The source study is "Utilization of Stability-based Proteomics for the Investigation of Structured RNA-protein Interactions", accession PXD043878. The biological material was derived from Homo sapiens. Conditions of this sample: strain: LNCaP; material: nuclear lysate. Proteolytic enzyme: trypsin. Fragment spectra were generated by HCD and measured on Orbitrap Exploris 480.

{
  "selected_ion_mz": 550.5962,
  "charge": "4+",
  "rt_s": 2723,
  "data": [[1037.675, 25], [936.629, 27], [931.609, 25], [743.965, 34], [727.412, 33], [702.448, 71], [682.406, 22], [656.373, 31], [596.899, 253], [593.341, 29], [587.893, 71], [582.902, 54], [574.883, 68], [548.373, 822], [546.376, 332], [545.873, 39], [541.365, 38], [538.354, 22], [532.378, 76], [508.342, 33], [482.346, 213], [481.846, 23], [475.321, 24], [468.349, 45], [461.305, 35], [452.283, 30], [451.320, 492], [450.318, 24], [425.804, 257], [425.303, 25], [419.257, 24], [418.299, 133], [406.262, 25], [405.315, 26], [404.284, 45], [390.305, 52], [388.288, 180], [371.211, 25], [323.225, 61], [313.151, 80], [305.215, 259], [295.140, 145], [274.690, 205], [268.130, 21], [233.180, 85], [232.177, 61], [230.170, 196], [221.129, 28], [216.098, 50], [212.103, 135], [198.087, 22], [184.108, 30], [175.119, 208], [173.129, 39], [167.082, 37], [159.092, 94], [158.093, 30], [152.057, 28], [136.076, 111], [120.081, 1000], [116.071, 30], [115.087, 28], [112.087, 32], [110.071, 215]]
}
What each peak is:
  451.320 y_1+
  548.373 y_2+
  274.690 y_2++
  418.299 b_1+
  425.804 b_2++
  482.346 b_3++
  546.376 b_4++
  596.899 b_5++
  702.448 b_7++
  587.893 b_5-H2O++
  743.965 b_8-H2O++
  390.305 a_1+
  184.108 int PN-CO
  198.087 int NT-H2O
  212.103 int PN
  216.098 int NT
  295.140 int TPN-H2O
  313.151 int TPN
  120.081 imm(F)
  305.215 intact tag
Candidate: (tmtpro)-IK(tmtpro)LQTPNTFPK(tmtpro)
Probability correct: 0.99
Intensity explained: 66% | Bonds covered: 8 of 10 | Taxon: Homo sapiens | Precursor neutral mass: 2198.356 Da | Order not fixed by the main ion series: P6-N7, T8-F9